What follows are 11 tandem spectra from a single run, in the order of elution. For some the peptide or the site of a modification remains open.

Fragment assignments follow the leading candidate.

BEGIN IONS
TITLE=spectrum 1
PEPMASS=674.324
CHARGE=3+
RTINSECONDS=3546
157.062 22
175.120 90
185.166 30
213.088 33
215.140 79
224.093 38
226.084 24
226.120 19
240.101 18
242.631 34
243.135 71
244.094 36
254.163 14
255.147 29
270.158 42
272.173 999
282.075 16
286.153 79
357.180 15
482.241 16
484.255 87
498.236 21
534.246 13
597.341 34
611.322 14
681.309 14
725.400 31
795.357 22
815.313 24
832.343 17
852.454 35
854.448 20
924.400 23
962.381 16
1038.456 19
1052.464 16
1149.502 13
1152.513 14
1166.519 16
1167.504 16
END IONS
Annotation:
175.120 → y1
272.173 → y2
484.255 → y4
242.631 → y4++
597.341 → y5
725.400 → y6
854.448 → y7
243.135 → b2
357.180 → b3
254.163 → y2-H2O
255.147 → y2-NH3
215.140 → a2
213.088 → internal-PD
226.084 → internal-EN-H2O
226.120 → internal-PQ
244.094 → internal-EN
Best candidate: LENPQH[+15.9949]GNFNEQLPDPR (low, 45%); alternatively LENP[+15.9949]QHGNFNEQLPDPR (very low, 25%)
Precursor neutral mass: 2019.950 Da

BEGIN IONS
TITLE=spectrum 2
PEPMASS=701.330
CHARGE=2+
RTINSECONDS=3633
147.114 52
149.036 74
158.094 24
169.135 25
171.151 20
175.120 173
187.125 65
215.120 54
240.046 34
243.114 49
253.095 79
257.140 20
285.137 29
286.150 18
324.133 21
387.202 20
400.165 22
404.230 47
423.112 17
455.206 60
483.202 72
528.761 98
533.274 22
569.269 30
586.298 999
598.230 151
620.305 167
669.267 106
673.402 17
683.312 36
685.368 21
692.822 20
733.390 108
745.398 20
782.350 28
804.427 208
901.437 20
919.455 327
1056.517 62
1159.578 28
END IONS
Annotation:
175.120 → y1
404.230 → y3
533.274 → y4
620.305 → y5
733.390 → y6
804.427 → y7
919.455 → y8
1056.517 → y9
528.761 → y9++
483.202 → b4
598.230 → b5
669.267 → b6
782.350 → b7
158.094 → y1-NH3
286.150 → y2-NH3
387.202 → y3-NH3
901.437 → y8-H2O
455.206 → a4
692.822 → parent-NH3++
253.095 → internal-HD
257.140 → internal-FH-CO
285.137 → internal-FH
324.133 → internal-HDA
400.165 → internal-FHD
Best candidate: N[-17.0265]TFHDAISETQR (moderate, 70%)
Precursor neutral mass: 1400.645 Da

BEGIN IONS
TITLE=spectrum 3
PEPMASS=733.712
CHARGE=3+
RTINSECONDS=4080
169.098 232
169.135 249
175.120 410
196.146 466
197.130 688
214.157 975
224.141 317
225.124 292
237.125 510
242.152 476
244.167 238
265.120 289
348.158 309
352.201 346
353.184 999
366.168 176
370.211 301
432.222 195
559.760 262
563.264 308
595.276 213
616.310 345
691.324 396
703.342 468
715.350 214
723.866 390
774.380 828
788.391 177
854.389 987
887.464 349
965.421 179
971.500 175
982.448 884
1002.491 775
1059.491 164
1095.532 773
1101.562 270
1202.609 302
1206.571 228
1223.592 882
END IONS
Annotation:
244.167 → y2
971.500 → y16++
169.098 → b2-H2O
Best candidate: VSAPVNLYH[+57.0215]SHDAWLAHPK (very low, 10%); alternatively VSAPVNLYHSH[+57.0215]DAWLAHPK (very low, 10%); alternatively VSAPVNLYHSHDAWLAH[+57.0215]PK (very low, 10%)
Precursor neutral mass: 2198.114 Da

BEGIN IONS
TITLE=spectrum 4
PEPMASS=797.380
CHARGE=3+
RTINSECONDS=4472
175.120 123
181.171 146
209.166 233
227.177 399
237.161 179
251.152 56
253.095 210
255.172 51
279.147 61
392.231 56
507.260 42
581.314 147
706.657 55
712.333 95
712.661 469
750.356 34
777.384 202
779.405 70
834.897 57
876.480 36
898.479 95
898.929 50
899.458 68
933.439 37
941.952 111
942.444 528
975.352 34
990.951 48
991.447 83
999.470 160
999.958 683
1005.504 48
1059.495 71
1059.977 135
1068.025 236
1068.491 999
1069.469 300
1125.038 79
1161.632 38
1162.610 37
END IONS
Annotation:
175.120 → y1
876.480 → y7
1005.504 → y8
1161.632 → y9
581.314 → y9++
777.384 → y12++
941.952 → y15++
999.470 → y16++
712.333 → y17+++
933.439 → y15-NH3++
990.951 → y16-NH3++
1059.495 → y17-NH3++
991.447 → y16-NH3++ isotope
Best candidate: [+43.0058]-VIHDSQNNYDREQQQGLFR (very low, 35%)
Precursor neutral mass: 2389.118 Da

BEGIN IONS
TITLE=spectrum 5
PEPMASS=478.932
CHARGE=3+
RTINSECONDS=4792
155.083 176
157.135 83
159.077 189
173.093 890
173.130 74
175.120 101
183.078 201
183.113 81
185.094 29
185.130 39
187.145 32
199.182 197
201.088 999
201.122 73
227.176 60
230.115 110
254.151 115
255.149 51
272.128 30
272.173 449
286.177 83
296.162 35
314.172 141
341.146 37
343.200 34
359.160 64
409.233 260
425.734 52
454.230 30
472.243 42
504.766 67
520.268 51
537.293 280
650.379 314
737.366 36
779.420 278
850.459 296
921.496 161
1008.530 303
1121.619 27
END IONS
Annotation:
175.120 → y1
272.173 → y2
409.233 → y3
537.293 → y4
650.379 → y5
779.420 → y6
850.459 → y7
425.734 → y7++
921.496 → y8
1008.530 → y9
504.766 → y9++
1121.619 → y10
201.088 → b2
314.172 → b3
255.149 → y2-NH3
520.268 → y4-NH3
183.078 → b2-H2O
296.162 → b3-H2O
173.093 → a2
286.177 → a3
157.135 → internal-AI-CO
159.077 → internal-SA
185.130 → internal-AI
199.182 → internal-IL-CO
227.176 → internal-IL
230.115 → internal-SAA
272.128 → internal-AAE
343.200 → internal-LSAA
359.160 → internal-SAAE
Best candidate: [+42.0106]-SAILSAAELQHPR (high, 90%)
Chemical formula: C62H103N19O20 | Bonds covered: 11 of 12 | Precursor neutral mass: 1433.774 Da | Order not shown by the fragments: S1-A2

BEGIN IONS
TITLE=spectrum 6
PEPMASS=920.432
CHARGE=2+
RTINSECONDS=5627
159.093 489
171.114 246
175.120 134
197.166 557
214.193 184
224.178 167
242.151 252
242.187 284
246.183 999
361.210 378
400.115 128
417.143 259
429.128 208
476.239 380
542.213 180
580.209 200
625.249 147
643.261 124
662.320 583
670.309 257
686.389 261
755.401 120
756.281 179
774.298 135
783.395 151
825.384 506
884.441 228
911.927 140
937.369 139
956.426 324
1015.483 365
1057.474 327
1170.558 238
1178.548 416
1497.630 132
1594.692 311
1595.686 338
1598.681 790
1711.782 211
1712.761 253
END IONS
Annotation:
246.183 → y2
361.210 → y3
476.239 → y4
662.320 → y5
825.384 → y6
956.426 → y7
1057.474 → y8
1170.558 → y9
1497.630 → y12
1598.681 → y13
242.187 → b2
670.309 → b6
783.395 → b7
884.441 → b8
1015.483 → b9
1178.548 → b10
1594.692 → b13
224.178 → b2-H2O
214.193 → a2
755.401 → a7
911.927 → parent-NH3++
417.143 → internal-WDD
429.128 → internal-TD[-18.0106]DD
580.209 → internal-YWDD
159.093 → imm W
1595.686 → b13 isotope
Best candidate: KITD[-18.0106]DDLTMYWDDVK (very low, 30%); alternatively KITDD[-18.0106]DLTMYWDDVK (very low, 30%); alternatively KITDDD[-18.0106]LTMYWDDVK (very low, 30%)
Precursor neutral mass: 1838.849 Da

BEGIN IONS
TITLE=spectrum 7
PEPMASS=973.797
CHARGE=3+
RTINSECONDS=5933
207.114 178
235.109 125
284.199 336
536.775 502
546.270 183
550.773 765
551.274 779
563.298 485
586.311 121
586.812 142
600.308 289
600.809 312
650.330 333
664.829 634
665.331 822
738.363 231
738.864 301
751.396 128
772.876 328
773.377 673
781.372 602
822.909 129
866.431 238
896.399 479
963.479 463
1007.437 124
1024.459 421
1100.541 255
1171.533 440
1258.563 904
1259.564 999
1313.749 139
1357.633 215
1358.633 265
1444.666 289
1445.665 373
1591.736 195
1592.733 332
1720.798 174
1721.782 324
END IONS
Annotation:
563.298 → y4
650.330 → y5
781.372 → y6
896.399 → y7
1024.459 → y8
1171.533 → y9
1258.563 → y10
1357.633 → y11
1444.666 → y12
1591.736 → y13
284.199 → b3
751.396 → b7
963.479 → b9
1100.541 → b10
550.773 → b10++
600.308 → b11++
664.829 → b12++
738.363 → b13++
546.270 → y4-NH3
1007.437 → y8-NH3
772.876 → b14-H2O++
207.114 → internal-FS-CO
235.109 → internal-FS
551.274 → b10++ isotope
600.809 → b11++ isotope
665.331 → b12++ isotope
738.864 → b13++ isotope
1259.564 → y10 isotope
1358.633 → y11 isotope
1445.665 → y12 isotope
1592.733 → y13 isotope
Best candidate: AIVMAH[+57.0215]APDHVEFSVSFQDMSPQYR (low, 55%); alternatively AIVM[+57.0215]AHAPDHVEFSVSFQDMSPQYR (very low, 15%)
Precursor neutral mass: 2918.369 Da

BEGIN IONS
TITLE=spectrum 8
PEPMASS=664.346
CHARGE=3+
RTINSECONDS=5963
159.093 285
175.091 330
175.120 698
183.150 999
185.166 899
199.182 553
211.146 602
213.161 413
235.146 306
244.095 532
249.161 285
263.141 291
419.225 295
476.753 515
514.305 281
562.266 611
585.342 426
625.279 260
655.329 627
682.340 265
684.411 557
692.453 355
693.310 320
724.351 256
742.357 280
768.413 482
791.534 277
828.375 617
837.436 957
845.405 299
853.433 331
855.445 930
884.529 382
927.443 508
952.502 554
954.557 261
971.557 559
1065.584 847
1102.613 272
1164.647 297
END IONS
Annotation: no ion series assigned
Best candidate: no peptide assigned
Precursor neutral mass: 1990.016 Da

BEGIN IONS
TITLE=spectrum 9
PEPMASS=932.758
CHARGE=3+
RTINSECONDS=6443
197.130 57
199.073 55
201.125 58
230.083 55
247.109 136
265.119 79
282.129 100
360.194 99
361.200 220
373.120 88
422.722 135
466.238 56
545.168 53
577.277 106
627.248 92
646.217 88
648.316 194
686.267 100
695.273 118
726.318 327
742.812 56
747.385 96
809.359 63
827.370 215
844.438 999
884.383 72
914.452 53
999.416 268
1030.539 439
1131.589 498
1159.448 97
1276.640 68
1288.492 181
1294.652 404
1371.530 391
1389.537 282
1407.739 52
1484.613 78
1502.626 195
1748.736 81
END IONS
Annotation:
361.200 → y2
577.277 → y4
648.316 → y5
747.385 → y6
844.438 → y7
422.722 → y7++
466.238 → y8++
1030.539 → y9
1131.589 → y10
1294.652 → y11
1407.739 → y12
627.248 → b5
726.318 → b6
827.370 → b7
884.383 → b8
999.416 → b9
1159.448 → b10
1288.492 → b11
1389.537 → b12
695.273 → b12++
1502.626 → b13
914.452 → y8-NH3
1276.640 → y11-H2O
809.359 → b7-H2O
1371.530 → b12-H2O
686.267 → b12-H2O++
1484.613 → b13-H2O
742.812 → b13-H2O++
1748.736 → b15-H2O
197.130 → internal-PV
201.125 → internal-VT
247.109 → internal-YT-H2O
265.119 → internal-YT
Best candidate: KMETDVTGDC[+57.0215]ETLYTVSPVASEWR, carrying a sodium ion in place of a proton (+21.982 Da) at an undetermined site (high, 90%)
Precursor neutral mass: 2795.252 Da

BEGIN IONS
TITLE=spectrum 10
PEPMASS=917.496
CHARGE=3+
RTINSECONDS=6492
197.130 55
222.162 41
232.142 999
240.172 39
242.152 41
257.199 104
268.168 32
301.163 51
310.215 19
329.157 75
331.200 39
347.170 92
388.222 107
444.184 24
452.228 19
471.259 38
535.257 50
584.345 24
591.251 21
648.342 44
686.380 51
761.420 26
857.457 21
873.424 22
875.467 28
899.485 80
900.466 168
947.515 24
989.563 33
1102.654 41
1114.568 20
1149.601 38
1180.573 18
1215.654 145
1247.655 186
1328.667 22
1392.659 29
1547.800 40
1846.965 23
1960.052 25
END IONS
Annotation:
331.200 → y3
388.222 → y4
535.257 → y5
648.342 → y6
761.420 → y7
947.515 → y8
1392.659 → y13
1149.601 → y21++
1247.655 → y23++
257.199 → b2
471.259 → y5-CH4SO
584.345 → y6-CH4SO
1328.667 → y13-CH4SO
1215.654 → y23-CH4SO++
240.172 → b2-NH3
268.168 → internal-PVA
Best candidate: KKPVALLMH[+57.0215]GLLGSADDWLLM[+15.9949]GPSK (very low, 25%); alternatively KKPVALLM[+57.0215]HGLLGSADDWLLM[+15.9949]GPSK (very low, 5%)
Precursor neutral mass: 2749.466 Da

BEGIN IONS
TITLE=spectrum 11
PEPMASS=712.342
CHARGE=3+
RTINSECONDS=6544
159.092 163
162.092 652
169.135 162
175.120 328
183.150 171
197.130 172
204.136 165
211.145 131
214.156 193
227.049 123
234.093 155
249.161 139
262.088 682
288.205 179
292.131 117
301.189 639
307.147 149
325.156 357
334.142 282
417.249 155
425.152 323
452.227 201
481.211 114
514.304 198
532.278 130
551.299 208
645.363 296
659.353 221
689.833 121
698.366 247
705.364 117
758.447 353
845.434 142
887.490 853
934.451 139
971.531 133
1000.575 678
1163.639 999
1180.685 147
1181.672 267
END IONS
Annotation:
204.136 → y2
301.189 → y3
705.364 → y7
689.833 → y13++
481.211 → b3
162.092 → a1
325.156 → a2
Best candidate: [+42.0106]-FYQYIHDQVGHGAFEPGK (very low, 35%)
Precursor neutral mass: 2134.004 Da

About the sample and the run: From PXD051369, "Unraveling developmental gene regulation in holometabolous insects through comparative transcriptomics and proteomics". The sample material stems from Bombyx mori. Experimental condition: material: whole animal; time: egg, freshly laid (white); stage: egg. Digestion of the proteins employed trypsin. Instrument: Orbitrap Exploris 480, HCD.